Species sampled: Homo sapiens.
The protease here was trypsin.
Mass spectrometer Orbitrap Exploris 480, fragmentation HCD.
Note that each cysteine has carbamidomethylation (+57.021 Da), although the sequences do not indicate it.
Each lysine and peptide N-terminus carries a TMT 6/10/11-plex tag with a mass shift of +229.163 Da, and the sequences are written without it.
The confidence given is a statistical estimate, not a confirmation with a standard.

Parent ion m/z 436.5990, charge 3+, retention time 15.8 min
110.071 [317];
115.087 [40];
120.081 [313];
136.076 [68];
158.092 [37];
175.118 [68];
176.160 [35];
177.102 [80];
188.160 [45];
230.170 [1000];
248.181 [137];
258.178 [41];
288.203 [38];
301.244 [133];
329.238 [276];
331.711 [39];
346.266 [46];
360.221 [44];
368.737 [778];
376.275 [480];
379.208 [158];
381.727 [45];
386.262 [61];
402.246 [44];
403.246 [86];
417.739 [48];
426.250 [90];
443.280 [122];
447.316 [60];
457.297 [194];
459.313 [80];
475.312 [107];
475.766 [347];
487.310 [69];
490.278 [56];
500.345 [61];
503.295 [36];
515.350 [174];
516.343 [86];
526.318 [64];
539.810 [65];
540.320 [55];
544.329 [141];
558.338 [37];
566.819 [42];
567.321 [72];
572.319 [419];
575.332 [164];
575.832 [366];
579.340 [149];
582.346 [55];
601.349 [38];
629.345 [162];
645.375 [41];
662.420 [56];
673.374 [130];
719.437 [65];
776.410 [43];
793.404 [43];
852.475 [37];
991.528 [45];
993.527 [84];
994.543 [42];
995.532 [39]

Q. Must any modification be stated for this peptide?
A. Yes: deamidation on N3.

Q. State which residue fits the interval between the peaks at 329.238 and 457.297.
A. It works out to 128.059, which fits glutamine (Q) (residue mass 128.059).

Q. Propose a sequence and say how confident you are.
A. VQN[Deamidated]GFRK
ID confidence: confident, 99%
Competing matches: n/a

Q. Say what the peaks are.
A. imm F (120.081); cleaved tag (230.170); y2-NH3++ (258.178); a1 (301.244); b1 (329.238); y3-NH3++ (331.711); y4-NH3++ (360.221); y4++ (368.737); y1 (376.275); y5-NH3++ (417.739); y5++ (426.250); b2 (457.297); y6++ (490.278); y2-NH3 (515.350); a3 (544.329); b3 (572.319); a4 (601.349); b4 (629.345); y3-NH3 (662.420); y4-NH3 (719.437); b5 (776.410)

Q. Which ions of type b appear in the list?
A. b1, b2, b3, b4 and b5.

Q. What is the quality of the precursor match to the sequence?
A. Expected m/z 436.5994; deviation -0.9 ppm.

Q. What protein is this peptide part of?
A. Collagen alpha-1(XVIII) chain (COL18A1, P39060), residues 1479 to 1485.

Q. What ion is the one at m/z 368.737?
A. m/z 368.737 is y4++: the last 4 residues (GFRK), charge 2+.